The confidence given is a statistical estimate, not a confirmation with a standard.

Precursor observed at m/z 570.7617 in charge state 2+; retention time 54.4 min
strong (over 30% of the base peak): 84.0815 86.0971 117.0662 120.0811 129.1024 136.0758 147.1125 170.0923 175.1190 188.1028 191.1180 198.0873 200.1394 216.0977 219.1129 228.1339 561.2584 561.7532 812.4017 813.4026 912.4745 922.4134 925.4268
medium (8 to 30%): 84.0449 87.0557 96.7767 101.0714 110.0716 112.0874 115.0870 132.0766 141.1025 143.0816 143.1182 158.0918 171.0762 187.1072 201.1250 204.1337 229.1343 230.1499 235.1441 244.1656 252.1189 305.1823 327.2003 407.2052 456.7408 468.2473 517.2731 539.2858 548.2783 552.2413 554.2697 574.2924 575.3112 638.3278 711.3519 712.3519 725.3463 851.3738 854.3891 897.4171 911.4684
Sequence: [Carbamidomethyl]-SAAEDAAYSAK (prob. 70%)
Peak identities: 147.11: y1, 305.18: y3, 468.25: y4, 539.29: y5, 725.35: y7, 854.39: y8, 925.43: y9, 216.10: b2, 129.10: y1-H2O, 200.14: y2-H2O, 201.13: y2-NH3, 198.09: b2-H2O, 117.07: a1, 188.10: a2, 561.75: parent-H2O++, 84.04: E-H2O immonium, 84.08: K-NH3 immonium, 136.08: Y immonium

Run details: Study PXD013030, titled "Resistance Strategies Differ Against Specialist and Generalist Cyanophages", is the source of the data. Proteolysis was carried out with trypsin. Measured on Q Exactive (HCD).